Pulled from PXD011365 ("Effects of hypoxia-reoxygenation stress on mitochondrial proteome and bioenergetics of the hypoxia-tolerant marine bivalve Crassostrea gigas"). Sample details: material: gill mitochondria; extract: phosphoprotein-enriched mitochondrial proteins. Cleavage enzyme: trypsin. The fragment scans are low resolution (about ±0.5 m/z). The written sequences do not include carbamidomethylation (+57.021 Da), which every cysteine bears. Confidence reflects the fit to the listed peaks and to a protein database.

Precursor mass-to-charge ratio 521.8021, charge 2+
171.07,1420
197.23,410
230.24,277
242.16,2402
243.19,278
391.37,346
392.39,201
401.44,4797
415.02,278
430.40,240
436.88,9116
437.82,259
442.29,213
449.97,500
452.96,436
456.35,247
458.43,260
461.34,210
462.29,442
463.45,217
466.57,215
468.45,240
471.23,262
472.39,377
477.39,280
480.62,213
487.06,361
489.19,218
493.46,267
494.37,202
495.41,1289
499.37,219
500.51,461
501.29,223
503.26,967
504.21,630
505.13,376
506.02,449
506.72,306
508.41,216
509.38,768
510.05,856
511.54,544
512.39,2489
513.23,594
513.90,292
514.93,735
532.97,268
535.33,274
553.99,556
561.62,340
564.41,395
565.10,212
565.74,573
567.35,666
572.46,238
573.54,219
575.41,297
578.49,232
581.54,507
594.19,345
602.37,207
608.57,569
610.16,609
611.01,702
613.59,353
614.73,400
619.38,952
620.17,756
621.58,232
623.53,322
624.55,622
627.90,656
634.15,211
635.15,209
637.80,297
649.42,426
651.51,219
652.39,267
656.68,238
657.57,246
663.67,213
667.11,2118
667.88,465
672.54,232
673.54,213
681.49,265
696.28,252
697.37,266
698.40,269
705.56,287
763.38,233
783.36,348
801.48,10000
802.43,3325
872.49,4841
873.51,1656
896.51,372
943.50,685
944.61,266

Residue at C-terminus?
Lysine [K].

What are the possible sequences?
1. VAAPEIAMIK - 99%

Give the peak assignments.
801.48: y7; 436.88: y8^2+; 872.49: y8; 401.44: y7^2+; 802.43: y7 iso1; 242.16: b3; 873.51: y8 iso1; 171.07: b2; 943.50: y9; 462.29: y4; 896.51: b9; 575.41: y5; 652.39: b7; 944.61: y9 iso1

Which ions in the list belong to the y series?
y4, y5, y7, y8 and y9.

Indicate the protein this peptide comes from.
Acyl-CoA dehydrogenase family member 10 (CGI_10016329, K1PQB4), residues 990 to 999; it is shared, with other genes numbering 5.

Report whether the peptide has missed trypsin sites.
Zero missed sites.

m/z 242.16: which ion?
m/z 242.16 corresponds to b3, i.e. the first 3 residues (VAA), charge 1+.